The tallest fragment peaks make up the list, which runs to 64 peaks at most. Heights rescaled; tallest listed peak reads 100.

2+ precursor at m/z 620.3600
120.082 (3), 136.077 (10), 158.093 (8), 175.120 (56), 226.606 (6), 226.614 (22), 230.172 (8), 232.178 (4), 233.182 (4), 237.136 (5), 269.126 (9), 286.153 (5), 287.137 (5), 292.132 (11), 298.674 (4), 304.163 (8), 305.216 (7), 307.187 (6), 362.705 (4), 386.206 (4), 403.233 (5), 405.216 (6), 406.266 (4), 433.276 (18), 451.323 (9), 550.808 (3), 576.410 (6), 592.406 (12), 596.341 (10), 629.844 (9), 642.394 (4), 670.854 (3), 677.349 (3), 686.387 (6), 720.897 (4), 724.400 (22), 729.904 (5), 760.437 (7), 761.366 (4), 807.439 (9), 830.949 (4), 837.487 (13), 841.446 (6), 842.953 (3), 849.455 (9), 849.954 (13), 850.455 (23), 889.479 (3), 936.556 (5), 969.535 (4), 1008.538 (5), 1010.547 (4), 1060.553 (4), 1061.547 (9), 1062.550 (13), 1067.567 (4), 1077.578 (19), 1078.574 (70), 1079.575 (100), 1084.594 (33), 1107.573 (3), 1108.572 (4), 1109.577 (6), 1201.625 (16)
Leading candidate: [TMTpro]-QYQIVER
Chance of being right: 99%
Elemental formula: C49[13C]7H91N13[15N]2O16
Calculated monoisotopic mass: 1238.6944 Da
Mass error: +8.9 ppm
Observed mass: 1238.705 Da
Order taken from the database: none
Peak annotations:
imm. Y 136.077
y1-NH3 158.093
y1 175.120
y2-H2O 286.153
y2-NH3 287.137
y2 304.163
cleaved tag 305.216
y3-NH3 386.206
y3 403.233
internal YQI 405.216
b1 433.276
b2 596.341
b3 724.400
y6 807.439
b4 837.487
b5 936.556

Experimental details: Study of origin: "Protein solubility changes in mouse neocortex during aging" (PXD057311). Species sampled: Mus musculus. Sample conditions: run type: fraction series; material: neocortex; fraction: basic pH fraction 54. Cleavage enzyme: trypsin. Instrument = Orbitrap Exploris 480; fragmentation = HCD.